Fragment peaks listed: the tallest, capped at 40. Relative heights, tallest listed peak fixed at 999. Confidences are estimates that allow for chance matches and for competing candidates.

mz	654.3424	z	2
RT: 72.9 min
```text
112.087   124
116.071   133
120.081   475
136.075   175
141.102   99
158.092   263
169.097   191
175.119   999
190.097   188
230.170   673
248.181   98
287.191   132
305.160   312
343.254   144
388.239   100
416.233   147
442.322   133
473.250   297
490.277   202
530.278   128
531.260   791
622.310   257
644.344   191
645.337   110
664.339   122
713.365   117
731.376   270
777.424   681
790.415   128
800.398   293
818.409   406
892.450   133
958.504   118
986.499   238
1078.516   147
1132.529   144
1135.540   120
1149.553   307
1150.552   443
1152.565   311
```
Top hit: [TMT6plex]-GQ[Deamidated]DLSSPAFR
Estimated probability: 99%
Modified residues: a TMT 6/10/11-plex tag on the N-terminus and deamidation on Q2
Molecular formula: C54[13C]4H91N14[15N]O19
Bonds covered: 8 of 9
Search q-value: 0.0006
Protein match: Thrombospondin-1 (Thbs1, P35441)
Residues: 51-60
Annotated peaks:
```text
112.087   124 = Imm-R-NH3
116.071   133 = n/a
120.081   475 = Imm-F
136.075   175 = n/a
141.102   99 = internal PA-CO
158.092   263 = y1-NH3
169.097   191 = internal PA
175.119   999 = y1
190.097   188 = n/a
230.170   673 = tag ion
248.181   98 = n/a
287.191   132 = b1
305.160   312 = y2-NH3
343.254   144 = n/a
388.239   100 = a2
416.233   147 = b2
442.322   133 = n/a
473.250   297 = y4-NH3
490.277   202 = y4
530.278   128 = n/a
531.260   791 = b3
622.310   257 = n/a
644.344   191 = b4
645.337   110 = parent-H2O(2+)
664.339   122 = y6
713.365   117 = b5-H2O
731.376   270 = b5
777.424   681 = y7
790.415   128 = a6
800.398   293 = b6-H2O
818.409   406 = b6
892.450   133 = y8
958.504   118 = a8
986.499   238 = b8
1078.516   147 = n/a
1132.529   144 = n/a
1135.540   120 = n/a
1149.553   307 = n/a
1150.552   443 = n/a
1152.565   311 = n/a
```

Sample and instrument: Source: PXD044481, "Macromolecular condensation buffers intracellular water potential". Species of origin: Mus musculus. Sample conditions: material: primary lung fibroblasts; tmt channels: control, hypoosmotic, hyperosmotic, low temperature, high temperature (duplicates) mixed in one run. The digest was prepared with trypsin. Recorded with HCD fragmentation (instrument: Q Exactive).